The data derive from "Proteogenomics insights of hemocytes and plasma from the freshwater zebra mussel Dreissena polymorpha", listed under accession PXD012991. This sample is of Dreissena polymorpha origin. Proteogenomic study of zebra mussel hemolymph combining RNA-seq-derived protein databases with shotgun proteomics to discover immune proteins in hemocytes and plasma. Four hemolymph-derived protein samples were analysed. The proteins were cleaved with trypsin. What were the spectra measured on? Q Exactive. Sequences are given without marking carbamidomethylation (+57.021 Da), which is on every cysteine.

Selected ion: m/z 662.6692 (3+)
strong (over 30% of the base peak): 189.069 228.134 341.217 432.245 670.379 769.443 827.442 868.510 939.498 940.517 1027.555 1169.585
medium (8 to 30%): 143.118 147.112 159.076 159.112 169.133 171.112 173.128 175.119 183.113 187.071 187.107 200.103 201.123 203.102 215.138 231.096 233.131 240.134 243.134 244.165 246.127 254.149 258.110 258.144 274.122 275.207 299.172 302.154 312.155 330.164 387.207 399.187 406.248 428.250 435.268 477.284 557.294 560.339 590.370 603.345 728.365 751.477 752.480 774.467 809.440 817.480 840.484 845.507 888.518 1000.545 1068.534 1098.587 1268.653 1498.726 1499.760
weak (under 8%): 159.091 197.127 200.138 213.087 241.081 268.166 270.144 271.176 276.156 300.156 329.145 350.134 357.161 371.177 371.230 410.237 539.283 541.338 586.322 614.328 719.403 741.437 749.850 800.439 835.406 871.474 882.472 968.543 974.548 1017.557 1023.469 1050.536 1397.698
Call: MGLSVTEVTEGYELAMKK
Probability correct: 0.99
PTMs: none
Chemical formula: C86H144N20O29S2
Calculated monoisotopic mass: 1984.9850 Da
Precursor error: +0.4 ppm
Matched intensity: 18%
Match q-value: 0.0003
Protein match: T-complex protein 1 subunit theta (DPMN_046421, A0A9D4I0I3)
Residues whose order the peaks leave open: M1-G2, S4-V5
Identified fragments: 147.112 y(1) | 189.069 b(2) | 275.207 y(2) | 302.154 b(3) | 371.177 b(4)-H2O | 406.248 y(3) | 477.284 y(4) | 590.370 y(5) | 719.403 y(6) | 882.472 y(7) | 939.498 y(8) | 1050.536 y(9)-H2O | 1068.534 y(9) | 1169.585 y(10) | 1268.653 y(11) | 1397.698 y(12) | 1498.726 y(13)